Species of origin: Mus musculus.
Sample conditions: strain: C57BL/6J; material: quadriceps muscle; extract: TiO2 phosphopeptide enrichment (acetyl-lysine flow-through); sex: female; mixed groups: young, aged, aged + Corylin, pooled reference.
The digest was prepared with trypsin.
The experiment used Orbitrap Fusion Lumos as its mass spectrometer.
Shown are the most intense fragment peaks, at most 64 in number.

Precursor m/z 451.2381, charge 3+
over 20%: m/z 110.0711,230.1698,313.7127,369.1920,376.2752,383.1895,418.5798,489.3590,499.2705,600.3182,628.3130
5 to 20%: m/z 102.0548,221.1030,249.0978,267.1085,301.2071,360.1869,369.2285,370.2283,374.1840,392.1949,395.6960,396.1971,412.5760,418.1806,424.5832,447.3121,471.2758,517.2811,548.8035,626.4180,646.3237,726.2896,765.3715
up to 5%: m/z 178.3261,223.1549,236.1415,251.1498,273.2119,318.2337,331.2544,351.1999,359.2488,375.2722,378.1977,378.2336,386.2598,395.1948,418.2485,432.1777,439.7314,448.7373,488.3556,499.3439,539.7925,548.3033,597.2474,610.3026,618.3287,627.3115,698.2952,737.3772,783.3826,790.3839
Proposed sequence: (+229.16)-AS(+79.97)EEHLK(+229.16) [confident, 99%]
Intensity explained: 73% | Backbone bonds with an ion: 5 of 6 | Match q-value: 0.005
Matched peaks: 376.2752: y1, 489.3590: y2, 626.4180: y3, 313.7127: y3++, 378.2336: y4++, 301.2071: b1, 597.2474: b3, 726.2896: b4, 432.1777: b5++, 359.2488: y1-NH3, 369.2285: y4-H2O++, 370.2283: b2-H3PO4, 499.2705: b3-H3PO4, 628.3130: b4-H3PO4, 765.3715: b5-H3PO4, 383.1895: b5-H3PO4++, 439.7314: b6-H3PO4++, 273.2119: a1, 698.2952: a4, 418.5798: prec-H3PO4+++, 223.1549: internal HL-CO, 249.0978: internal EH-H2O, 251.1498: internal HL, 267.1085: internal EH, 102.0548: Imm-E, 110.0711: Imm-H, 230.1698: intact tag